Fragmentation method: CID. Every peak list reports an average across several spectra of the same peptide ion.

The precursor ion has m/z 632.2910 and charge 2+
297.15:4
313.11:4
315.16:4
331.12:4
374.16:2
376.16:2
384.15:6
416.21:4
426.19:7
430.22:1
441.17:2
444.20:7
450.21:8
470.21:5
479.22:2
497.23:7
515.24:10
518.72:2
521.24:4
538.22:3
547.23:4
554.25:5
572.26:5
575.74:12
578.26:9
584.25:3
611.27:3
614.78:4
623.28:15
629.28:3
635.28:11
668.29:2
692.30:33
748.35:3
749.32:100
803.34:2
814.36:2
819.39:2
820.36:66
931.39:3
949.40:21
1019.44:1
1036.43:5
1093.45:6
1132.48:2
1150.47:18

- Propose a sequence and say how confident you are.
  1. IGGSEAGGGGAGSMR	very strong, 99%

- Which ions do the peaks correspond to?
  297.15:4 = b4-H2O
313.11:4 = none
315.16:4 = b4
331.12:4 = internal-GGSE
374.16:2 = none
376.16:2 = y3-NH3
384.15:6 = none
416.21:4 = a5
426.19:7 = b5-H2O
430.22:1 = none
441.17:2 = none
444.20:7 = b5
450.21:8 = y4
470.21:5 = none
479.22:2 = none
497.23:7 = b6-H2O
515.24:10 = b6
518.72:2 = y12++
521.24:4 = y5
538.22:3 = y13-H2O++
547.23:4 = y13++
554.25:5 = b7-H2O
572.26:5 = b7
575.74:12 = y14++
578.26:9 = y6
584.25:3 = none
611.27:3 = b8-H2O
614.78:4 = none
623.28:15 = precursor-H2O++
629.28:3 = b8
635.28:11 = y7
668.29:2 = b9-H2O
692.30:33 = y8
748.35:3 = none
749.32:100 = y9
803.34:2 = y10-NH3
814.36:2 = b11
819.39:2 = none
820.36:66 = y10
931.39:3 = y11-H2O
949.40:21 = y11
1019.44:1 = none
1036.43:5 = y12
1093.45:6 = y13
1132.48:2 = y14-H2O
1150.47:18 = y14